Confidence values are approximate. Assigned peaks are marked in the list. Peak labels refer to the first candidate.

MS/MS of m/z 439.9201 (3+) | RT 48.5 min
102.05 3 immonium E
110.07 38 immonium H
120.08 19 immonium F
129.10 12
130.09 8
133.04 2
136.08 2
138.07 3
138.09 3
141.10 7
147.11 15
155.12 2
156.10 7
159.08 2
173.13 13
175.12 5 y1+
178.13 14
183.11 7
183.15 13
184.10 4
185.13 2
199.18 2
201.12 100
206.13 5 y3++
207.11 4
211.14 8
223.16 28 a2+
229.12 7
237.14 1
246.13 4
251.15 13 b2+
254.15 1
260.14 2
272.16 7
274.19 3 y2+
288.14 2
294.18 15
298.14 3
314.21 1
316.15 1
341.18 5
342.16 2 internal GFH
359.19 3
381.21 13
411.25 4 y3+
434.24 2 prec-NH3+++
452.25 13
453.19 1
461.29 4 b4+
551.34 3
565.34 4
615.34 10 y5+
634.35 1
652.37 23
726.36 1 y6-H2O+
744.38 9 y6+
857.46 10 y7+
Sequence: HIPLIEGFHVR
Probability correct: 99%
Modifications: none | Theoretical neutral mass: 1316.7353 Da | Explained intensity: 32% | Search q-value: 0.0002 | Neutral mass: 1316.738 Da | Stretches of unproven order: H1-I2, P3-L4, G7-F8
Further peaks fit a co-eluting peptide: DLSLASFK [z=2] - y1+ 147.11, b2+ 229.12, y2+ 294.18, b3+ 316.15, y3+ 381.21, y4+ 452.25, y5+ 565.34, y6+ 652.37

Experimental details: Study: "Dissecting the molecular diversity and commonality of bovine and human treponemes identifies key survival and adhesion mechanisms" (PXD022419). Recorded for this sample: organism: Treponema pedis; material: cell pellet. Cleavage enzyme: trypsin. The instrument used was Q Exactive.